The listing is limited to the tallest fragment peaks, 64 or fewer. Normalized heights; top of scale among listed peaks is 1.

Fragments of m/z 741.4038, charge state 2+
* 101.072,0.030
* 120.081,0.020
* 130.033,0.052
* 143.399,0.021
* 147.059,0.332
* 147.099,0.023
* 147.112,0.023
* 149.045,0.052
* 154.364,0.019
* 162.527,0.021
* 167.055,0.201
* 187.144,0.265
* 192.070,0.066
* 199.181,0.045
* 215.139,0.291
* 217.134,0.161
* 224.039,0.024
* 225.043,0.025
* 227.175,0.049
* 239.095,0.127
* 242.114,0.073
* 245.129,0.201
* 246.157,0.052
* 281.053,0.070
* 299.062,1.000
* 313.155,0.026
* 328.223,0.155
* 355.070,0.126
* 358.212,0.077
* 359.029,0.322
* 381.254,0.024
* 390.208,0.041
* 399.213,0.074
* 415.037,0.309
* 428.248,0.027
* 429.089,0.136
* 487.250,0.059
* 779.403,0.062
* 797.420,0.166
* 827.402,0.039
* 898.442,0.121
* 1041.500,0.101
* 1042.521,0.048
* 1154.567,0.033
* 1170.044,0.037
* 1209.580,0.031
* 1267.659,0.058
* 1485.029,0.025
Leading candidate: TILLE[Methyl]AAYFNGQK
P(correct): 0.90
Other candidates: n/a
Modifications: methylation on E5 | Chemical formula: C69H108N16O20 | Error: +0.3 ppm | Bond coverage: 6 of 12 | From protein: Phenylalanine--tRNA ligase beta subunit (pheT, P17922) | Protein positions: 339-351 | Residues the ladder does not order: T1-I2, A7-Q12
Interpreted peaks: 215.139 = b2+ | 187.144 = a2+ | 328.223 = b3+ | 898.442 = y8+ | 1041.500 = y9+ | 1267.659 = y11+ | 827.402 = y7+ | 1154.567 = y10+ | 101.072 = Q immonium | 147.112 = y1+ | 120.081 = F immonium

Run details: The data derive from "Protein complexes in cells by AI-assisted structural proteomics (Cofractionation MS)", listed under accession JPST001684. organism=Bacillus subtilis subsp. subtilis str. 168. B. subtilis 168 cells crosslinked in cell with DSSO or untreated, lysed, native size-exclusion co-fractionation, trypsin digestion, C18 cleanup; label-free LC-MS/MS on Q Exactive HF with Ultimate 3000, 90 min gradient; MaxQuant peak lists. Recorded for this sample: strain: 168. Proteolytic enzyme: trypsin.